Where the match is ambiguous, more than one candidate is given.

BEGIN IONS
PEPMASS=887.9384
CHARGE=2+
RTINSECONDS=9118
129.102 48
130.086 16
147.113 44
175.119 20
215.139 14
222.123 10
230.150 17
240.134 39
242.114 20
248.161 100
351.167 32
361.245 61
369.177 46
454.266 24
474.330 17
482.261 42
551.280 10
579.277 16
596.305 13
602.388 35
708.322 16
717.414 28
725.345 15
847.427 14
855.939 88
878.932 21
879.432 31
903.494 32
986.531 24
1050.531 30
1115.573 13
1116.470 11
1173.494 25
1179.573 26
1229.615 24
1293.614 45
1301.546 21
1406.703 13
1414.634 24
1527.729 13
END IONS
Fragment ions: 129.102 [y_1-H2O], 130.086 [y_1-NH3], 147.113 [y_1], 215.139 [internal IT], 222.123 [b_2-H2O], 230.150 [y_2-H2O], 240.134 [b_2], 248.161 [y_2], 351.167 [b_3-H2O], 361.245 [y_3], 369.177 [b_3], 454.266 [a_4], 474.330 [y_4], 482.261 [b_4], 579.277 [b_5-NH3], 596.305 [b_5], 602.388 [y_5], 708.322 [b_6-NH3], 717.414 [y_6], 725.345 [b_6], 855.939 [prec-CH4SO²⁺], 878.932 [prec-H2O²⁺], 879.432 [prec-NH3²⁺], 903.494 [y_7], 986.531 [y_8-CH4SO], 1050.531 [y_8], 1115.573 [y_9-CH4SO], 1173.494 [b_9], 1179.573 [y_9], 1229.615 [y_10-CH4SO], 1293.614 [y_10], 1301.546 [b_10], 1406.703 [y_11], 1414.634 [b_11], 1527.729 [b_12]
Putative peptide: (pyro)-QKEINEM(ox)WDQIITK
How sure: 99%
Calculated monoisotopic mass: 1773.8607 Da
Precursor mass error: +0.9 ppm
Backbone bonds with an ion: 12 of 13
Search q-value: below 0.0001
Protein: Spectrin alpha chain (alpha-Spec, P13395)
Residues: 1262-1275
Species: Drosophila melanogaster
Observed mass: 1773.862 Da

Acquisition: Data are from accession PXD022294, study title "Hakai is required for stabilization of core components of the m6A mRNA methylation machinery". The sample was obtained from Drosophila melanogaster. Experimental condition: strain: S2R+; material: cells; genotype: control knockdown (lacZ dsRNA). The protease used was trypsin. Recorded with HCD fragmentation (instrument: Q Exactive Plus).